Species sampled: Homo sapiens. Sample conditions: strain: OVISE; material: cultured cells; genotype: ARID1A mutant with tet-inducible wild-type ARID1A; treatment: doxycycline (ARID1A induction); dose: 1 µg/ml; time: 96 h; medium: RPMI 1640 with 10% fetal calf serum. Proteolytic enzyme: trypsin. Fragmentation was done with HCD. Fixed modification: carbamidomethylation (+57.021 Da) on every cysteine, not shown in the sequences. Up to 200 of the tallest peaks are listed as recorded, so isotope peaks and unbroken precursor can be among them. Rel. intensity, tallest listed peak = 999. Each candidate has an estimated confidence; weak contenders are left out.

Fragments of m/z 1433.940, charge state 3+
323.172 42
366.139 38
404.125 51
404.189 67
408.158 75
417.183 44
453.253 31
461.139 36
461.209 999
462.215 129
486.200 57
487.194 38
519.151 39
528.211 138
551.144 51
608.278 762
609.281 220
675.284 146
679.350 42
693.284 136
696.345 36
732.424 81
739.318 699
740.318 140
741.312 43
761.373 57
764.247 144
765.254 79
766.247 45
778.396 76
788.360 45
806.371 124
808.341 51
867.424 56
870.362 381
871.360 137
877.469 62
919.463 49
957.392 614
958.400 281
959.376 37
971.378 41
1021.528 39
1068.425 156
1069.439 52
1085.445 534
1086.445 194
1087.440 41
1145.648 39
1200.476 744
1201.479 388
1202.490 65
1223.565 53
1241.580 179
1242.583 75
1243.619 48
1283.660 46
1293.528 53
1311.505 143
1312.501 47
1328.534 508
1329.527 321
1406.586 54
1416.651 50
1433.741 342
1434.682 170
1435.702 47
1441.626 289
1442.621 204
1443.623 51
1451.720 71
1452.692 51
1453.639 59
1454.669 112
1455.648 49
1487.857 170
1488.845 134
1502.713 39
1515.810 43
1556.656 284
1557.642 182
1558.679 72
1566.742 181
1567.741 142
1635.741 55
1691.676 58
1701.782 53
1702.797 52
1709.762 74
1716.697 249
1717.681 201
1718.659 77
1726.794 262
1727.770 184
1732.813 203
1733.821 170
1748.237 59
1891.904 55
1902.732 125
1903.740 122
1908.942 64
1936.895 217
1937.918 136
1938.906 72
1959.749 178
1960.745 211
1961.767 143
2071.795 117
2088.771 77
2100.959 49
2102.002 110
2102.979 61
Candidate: EGVMEFLLANHPLDCPICDQGGECDLQDQSMMFGNDR isolated at M+1
Confidence in the match: 85%
Runners-up: none close
Modified residues: only the fixed ones
Molecular formula: C177H272N50O63S6
Calculated monoisotopic mass: 4297.7942 Da
Protein: NADH-ubiquinone oxidoreductase 75 kDa subunit, mitochondrial (NDUFS1, P28331)
Protein positions: 114-150
Protein's organism: Homo sapiens
Observed mass: 4298.798 Da (M+1 peak)
Residues whose order the peaks leave open: E1-M4, E5-F6, A9-H11, P12-L13, P16-I17, C18-Q20, G22-E23, N35-R37
Annotation: {"404.125": "CDQ internal", "404.189": "y3", "408.158": "MEF internal", "417.183": "b4", "461.209": "y4", "462.215": "y4 isotope", "486.200": "PLDC internal", "528.211": "b5-H2O", "608.278": "y5", "609.281": "y5 isotope", "675.284": "b6-H2O", "693.284": "b6", "739.318": "y6", "740.318": "y6 isotope", "788.360": "b7-H2O", "806.371": "b7", "870.362": "y7", "871.360": "y7 isotope", "919.463": "b8", "957.392": "y8", "958.400": "y8 isotope", "971.378": "y17-H2O 2+", "1068.425": "y9-NH3", "1085.445": "y9", "1086.445": "y9 isotope", "1087.440": "y9 2nd isotope", "1200.476": "y10", "1201.479": "y10 isotope", "1202.490": "y10 2nd isotope", "1223.565": "b11-H2O", "1241.580": "b11", "1242.583": "b11 isotope", "1311.505": "y11-NH3", "1312.501": "y11-NH3 isotope", "1328.534": "y11", "1329.527": "y11 isotope", "1441.626": "y12", "1442.621": "y12 isotope", "1443.623": "y12 2nd isotope", "1451.720": "b13", "1556.656": "y13", "1566.742": "b14", "1567.741": "b14 isotope", "1709.762": "b15-NH3", "1716.697": "y14", "1726.794": "b15", "1902.732": "y16", "1903.740": "y16 isotope", "1908.942": "a17", "1936.895": "b17", "1959.749": "y17", "1960.745": "y17 isotope"}